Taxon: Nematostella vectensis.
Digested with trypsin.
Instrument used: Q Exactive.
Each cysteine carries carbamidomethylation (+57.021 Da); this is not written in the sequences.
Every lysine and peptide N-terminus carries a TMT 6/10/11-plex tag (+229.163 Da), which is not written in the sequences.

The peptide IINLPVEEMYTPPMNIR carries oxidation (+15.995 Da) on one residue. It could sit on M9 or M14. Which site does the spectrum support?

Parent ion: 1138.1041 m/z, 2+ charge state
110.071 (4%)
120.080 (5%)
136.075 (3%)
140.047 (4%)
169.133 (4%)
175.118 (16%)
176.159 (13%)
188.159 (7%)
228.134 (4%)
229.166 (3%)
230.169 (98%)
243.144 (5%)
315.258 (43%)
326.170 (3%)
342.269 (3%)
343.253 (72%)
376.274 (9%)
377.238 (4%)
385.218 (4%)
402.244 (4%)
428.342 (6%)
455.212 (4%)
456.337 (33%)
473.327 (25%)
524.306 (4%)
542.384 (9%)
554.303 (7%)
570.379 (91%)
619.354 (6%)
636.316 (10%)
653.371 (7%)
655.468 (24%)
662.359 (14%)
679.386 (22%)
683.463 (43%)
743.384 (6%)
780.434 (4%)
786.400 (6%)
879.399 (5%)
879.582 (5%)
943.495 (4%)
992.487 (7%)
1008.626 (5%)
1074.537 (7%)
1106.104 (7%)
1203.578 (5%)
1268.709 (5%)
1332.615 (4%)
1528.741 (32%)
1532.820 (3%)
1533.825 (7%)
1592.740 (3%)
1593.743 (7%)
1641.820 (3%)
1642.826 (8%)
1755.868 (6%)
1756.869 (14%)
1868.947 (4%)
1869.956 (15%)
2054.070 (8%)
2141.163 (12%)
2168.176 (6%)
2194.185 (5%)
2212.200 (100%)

The answer is M14, corresponding to IINLPVEEMYTPPM(+15.99)NIR. The evidence from y6 at 743.384, b9 at 1268.709 and b11 at 1532.820 fits M14 and not M9.

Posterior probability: 99%
Annotated peaks: 230.17 -> tag ion, 570.38 -> b3, 343.25 -> b1, 683.46 -> b4, 315.26 -> a1, 456.34 -> b2, 1528.74 -> y13-CH4SO, 655.47 -> a4, 679.39 -> y6-CH4SO, 175.12 -> y1, 542.38 -> a3, 1106.10 -> precursor-CH4SO 2+, 1074.54 -> y9-CH4SO, 428.34 -> a2, 1755.87 -> y15-CH4SO, 743.38 -> y6, 1203.58 -> y10-CH4SO, 879.58 -> b6, 1008.63 -> b7, 1268.71 -> b9, 780.43 -> y7-CH4SO, 455.21 -> int. PVEE, 402.24 -> y3, 943.50 -> y8-CH4SO, 1332.62 -> y11-CH4SO, 1868.95 -> y16-CH4SO, 385.22 -> y3-NH3, 1592.74 -> y13, 136.08 -> Y immonium, 1641.82 -> y14-CH4SO, 326.17 -> int. PVE, 1532.82 -> b11